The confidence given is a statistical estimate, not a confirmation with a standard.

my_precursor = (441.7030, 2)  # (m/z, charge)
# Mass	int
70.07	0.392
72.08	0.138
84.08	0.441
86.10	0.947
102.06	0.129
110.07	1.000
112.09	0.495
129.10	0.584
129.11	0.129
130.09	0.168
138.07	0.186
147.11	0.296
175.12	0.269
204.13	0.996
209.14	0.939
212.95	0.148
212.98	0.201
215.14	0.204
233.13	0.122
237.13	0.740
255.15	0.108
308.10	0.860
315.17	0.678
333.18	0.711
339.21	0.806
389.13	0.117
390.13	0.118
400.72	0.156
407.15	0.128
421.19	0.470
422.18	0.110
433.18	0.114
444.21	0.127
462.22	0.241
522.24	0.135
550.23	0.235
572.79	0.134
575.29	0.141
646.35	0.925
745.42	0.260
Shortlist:
* RC(+47.98)LEEGK (highly likely)
PTMs: trioxidation on C2 | Calculated monoisotopic mass: 881.3913 Da | Explained intensity: 52% | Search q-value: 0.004 | Protein: NADH dehydrogenase [ubiquinone] 1 alpha subcomplex subunit 8 (NDUFA8, P42029) | Organism: Bos taurus | Observed mass: 881.391 Da | Order taken from the database: R1-C2
Matched peaks: y2 204.13 | imm(L/I) 86.10 | b2 308.10 | y3 333.18 | y3-H2O 315.17 | y1-H2O 129.10 | imm(R-NH3) 112.09 | b3 421.19 | imm(K-NH3) 84.08 | y1 147.11 | y4 462.22 | b4 550.23 | y1-NH3 130.09 | y5 575.29 | a4 522.24 | a1 129.11 | imm(E) 102.06 | y4-H2O 444.21 | precursor-NH3²⁺ 433.18

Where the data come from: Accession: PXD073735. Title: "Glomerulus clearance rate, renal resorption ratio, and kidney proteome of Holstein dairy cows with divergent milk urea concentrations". Sample organism: Bos taurus. The sample: strain: German Holstein; material: kidney cortex and medulla; medium: total mixed ration, 15% crude protein. Digest: trypsin. Acquired on Q Exactive HF.